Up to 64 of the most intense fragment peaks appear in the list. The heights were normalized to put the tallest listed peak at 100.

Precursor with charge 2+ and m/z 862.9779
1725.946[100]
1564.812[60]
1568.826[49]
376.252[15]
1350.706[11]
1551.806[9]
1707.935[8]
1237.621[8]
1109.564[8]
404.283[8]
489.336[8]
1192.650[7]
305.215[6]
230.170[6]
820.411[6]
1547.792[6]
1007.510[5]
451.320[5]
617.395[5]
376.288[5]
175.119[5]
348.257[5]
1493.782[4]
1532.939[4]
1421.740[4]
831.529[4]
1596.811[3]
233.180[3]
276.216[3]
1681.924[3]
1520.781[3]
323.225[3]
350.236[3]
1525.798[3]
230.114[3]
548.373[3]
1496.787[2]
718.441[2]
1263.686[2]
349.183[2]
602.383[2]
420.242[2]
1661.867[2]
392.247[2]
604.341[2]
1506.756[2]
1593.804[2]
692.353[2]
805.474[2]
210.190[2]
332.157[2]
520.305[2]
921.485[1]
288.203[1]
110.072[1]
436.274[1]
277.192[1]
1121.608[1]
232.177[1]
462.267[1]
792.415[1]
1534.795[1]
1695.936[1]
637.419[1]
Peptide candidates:
1. [TMTpro]-ALQTSTTNAAISSR - 90%
Mods: a TMTpro tag on the N-terminus
Formula: C65[13C]7H126N20[15N]2O26
Precursor error: +1.4 ppm
Share of listed intensity explained: 16%
Bond coverage: 10 of 13
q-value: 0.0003
Species: Python bivittatus
Neutral mass: 1723.941 Da
Explained peaks:
y1: 175.12
intact tag: 305.22
y3-NH3: 332.16
a1: 348.26
y3: 349.18
b1: 376.25
y4: 462.27
b2: 489.34
y6: 604.34
b3: 617.40
b4: 718.44
b5: 805.47
y10: 1007.51
b8: 1121.61
b9: 1192.65
b10: 1263.69

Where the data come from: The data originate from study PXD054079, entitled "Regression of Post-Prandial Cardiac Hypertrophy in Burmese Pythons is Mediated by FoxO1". The biological source of the sample is Python bivittatus. Conditions of this sample: material: heart ventricle tissue; mixed: pooled feeding timepoints (TMT multiplex). The proteins underwent trypsin digestion. Acquired on Q Exactive HF-X. Processing: isotope clusters collapsed and converted to charge 1; other peaks left as measured.